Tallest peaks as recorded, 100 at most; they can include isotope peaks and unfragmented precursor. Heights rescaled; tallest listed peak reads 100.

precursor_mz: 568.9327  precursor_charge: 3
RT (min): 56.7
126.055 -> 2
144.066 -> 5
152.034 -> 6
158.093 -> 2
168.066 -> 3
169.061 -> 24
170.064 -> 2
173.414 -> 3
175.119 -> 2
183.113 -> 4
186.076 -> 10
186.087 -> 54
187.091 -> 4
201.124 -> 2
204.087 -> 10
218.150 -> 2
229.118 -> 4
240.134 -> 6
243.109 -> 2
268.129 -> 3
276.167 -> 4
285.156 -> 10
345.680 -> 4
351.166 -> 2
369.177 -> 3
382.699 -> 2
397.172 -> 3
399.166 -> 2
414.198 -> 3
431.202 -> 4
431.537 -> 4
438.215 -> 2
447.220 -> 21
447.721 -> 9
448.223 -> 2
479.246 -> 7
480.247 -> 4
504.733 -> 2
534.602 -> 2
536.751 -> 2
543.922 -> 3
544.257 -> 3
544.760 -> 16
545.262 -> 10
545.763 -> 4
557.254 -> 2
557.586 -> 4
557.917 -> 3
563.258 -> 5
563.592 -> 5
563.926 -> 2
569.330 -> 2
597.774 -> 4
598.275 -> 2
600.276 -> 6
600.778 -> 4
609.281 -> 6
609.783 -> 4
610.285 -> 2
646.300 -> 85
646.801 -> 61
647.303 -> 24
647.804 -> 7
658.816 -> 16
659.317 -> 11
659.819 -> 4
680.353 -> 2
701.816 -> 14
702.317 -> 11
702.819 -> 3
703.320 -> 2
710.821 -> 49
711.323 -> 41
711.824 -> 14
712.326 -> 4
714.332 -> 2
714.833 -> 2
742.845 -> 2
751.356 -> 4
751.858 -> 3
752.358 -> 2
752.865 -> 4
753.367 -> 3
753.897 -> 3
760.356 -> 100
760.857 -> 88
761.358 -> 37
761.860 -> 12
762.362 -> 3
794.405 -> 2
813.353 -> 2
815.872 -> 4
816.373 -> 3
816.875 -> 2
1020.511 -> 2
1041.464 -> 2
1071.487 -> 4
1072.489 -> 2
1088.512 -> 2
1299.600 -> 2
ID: GQVEPWDERET[+203.0794]R
Certainty: fairly high, 85%
PTMs: an N-acetylhexosamine on T11 | Elemental formula: C71H109N21O28 | Monoisotopic mass: 1703.7751 Da | Precursor mass error: +0.7 ppm | Share of listed intensity explained: 78% | Cleavages seen: 9 of 11 | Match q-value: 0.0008 | Species: Homo sapiens | Precursor neutral mass: 1703.776 Da
Fragment matches: y10^2 at 760.36 | y10^2+i at 760.86 | y8^2 at 646.30 | y8^2+i at 646.80 | b2 at 186.09 | y9^2 at 710.82 | y9^2+i at 711.32 | y10^2+2i at 761.36 | b2-NH3 at 169.06 | y8^2+2i at 647.30 | y5^2 at 447.22 | y9^2+2i at 711.82 | y9-H2O^2 at 701.82 | y10^2+3i at 761.86 | y9-H2O^2+i at 702.32 | b3 at 285.16 | y5^2+i at 447.72 | y8^2+3i at 647.80 | y2 at 479.25 | parent-NH3^3+i at 563.59 | parent-NH3^3 at 563.26 | y9^2+3i at 712.33 | y7^2 at 597.77 | b2+i at 187.09 | y10-H2O^2 at 751.36 | y2+i at 480.25 | y11-NH3^2 at 815.87 | VE internal at 229.12 | y10-H2O^2+i at 751.86 | y11-NH3^2+i at 816.37 | y9-H2O^2+2i at 702.82 | b4-NH3 at 397.17 | b3-NH3 at 268.13 | b4 at 414.20 | VE-CO internal at 201.12 | PWD internal at 399.17 | PWDERE internal at 813.35 | y5^2+2i at 448.22 | parent-NH3^3+2i at 563.93 | b2-NH3+i at 170.06 | y1 at 175.12 | a2 at 158.09 | y7^2+i at 598.28 | y4^2 at 382.70 | y11-NH3^2+2i at 816.88 | y6^2 at 504.73 | y10-H2O^2+2i at 752.36 | y9-H2O^2+3i at 703.32 | y5-H2O^2 at 438.22

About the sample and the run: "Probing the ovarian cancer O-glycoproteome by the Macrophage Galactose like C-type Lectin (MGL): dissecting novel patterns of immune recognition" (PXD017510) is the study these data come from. Organism of origin: Homo sapiens. Peptides were produced with trypsin as the protease. Note that the data were acquired on Orbitrap Fusion with HCD fragmentation.